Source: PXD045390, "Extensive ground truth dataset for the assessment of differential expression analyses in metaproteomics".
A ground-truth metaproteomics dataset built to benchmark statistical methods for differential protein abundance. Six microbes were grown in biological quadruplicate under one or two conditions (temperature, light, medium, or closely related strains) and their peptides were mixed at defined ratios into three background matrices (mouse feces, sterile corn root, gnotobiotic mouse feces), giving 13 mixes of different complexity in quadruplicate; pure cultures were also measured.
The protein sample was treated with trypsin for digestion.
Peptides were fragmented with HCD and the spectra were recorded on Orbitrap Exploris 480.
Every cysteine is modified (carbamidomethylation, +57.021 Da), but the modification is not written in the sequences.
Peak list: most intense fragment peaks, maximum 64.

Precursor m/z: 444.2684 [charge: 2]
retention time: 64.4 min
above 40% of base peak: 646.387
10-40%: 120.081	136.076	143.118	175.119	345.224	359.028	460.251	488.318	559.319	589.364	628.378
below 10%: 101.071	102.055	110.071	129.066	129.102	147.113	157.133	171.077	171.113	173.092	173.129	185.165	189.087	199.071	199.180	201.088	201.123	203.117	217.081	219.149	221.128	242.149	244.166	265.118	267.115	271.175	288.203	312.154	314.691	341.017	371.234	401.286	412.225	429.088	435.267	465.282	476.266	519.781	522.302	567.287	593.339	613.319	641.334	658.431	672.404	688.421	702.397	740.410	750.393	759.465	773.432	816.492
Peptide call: AGIGTSLIR (prob. 99%)
Mods: none; Molecular formula: C38H70N12O12; Theoretical neutral mass: 886.5236 Da; Precursor error: -1.5 ppm; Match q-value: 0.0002; Order taken from the database: none
Annotated peaks:
m/z 101.071: a2
m/z 129.066: b2
m/z 175.119: y1
m/z 242.149: b3
m/z 271.175: y2-NH3
m/z 288.203: y2
m/z 314.691: y6-H2O²⁺
m/z 371.234: y7-H2O²⁺
m/z 401.286: y3
m/z 435.267: parent-H2O²⁺
m/z 488.318: y4
m/z 589.364: y5
m/z 628.378: y6-H2O
m/z 646.387: y6
m/z 759.465: y7
m/z 816.492: y8